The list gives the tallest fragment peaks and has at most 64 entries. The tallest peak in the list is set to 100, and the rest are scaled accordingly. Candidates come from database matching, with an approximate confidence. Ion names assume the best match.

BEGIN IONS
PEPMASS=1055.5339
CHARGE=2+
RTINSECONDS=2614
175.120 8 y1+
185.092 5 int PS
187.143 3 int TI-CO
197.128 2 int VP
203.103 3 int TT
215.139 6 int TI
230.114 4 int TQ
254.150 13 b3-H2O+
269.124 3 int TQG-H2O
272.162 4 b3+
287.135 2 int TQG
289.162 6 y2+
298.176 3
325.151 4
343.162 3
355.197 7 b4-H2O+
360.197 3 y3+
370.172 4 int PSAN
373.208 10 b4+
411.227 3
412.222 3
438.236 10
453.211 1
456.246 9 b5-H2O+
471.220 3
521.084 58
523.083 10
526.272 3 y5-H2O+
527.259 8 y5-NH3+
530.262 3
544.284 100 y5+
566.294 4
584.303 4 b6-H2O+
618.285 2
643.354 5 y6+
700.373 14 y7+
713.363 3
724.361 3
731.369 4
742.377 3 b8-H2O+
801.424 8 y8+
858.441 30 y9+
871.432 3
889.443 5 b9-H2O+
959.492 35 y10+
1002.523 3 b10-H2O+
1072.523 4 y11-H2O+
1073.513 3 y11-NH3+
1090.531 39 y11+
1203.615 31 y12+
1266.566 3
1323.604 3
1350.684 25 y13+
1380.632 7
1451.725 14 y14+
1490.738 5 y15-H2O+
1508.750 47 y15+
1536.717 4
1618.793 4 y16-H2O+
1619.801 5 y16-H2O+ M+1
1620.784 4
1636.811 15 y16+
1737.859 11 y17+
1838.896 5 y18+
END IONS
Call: GTITTQGTFLMTGTGVPSANR - very high, 99%
Modified residues: none; Intensity explained: 78%; Backbone bonds with an ion: 17 of 20; Organism: Myxococcus xanthus; Observed mass: 2109.053 Da

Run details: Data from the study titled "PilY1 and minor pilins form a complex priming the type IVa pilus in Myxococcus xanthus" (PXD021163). The sample originates from Myxococcus xanthus DK 1622. Recorded for this sample: strain: DK1622 derivative. The digestion used trypsin. Mass spectrometer used: Q Exactive.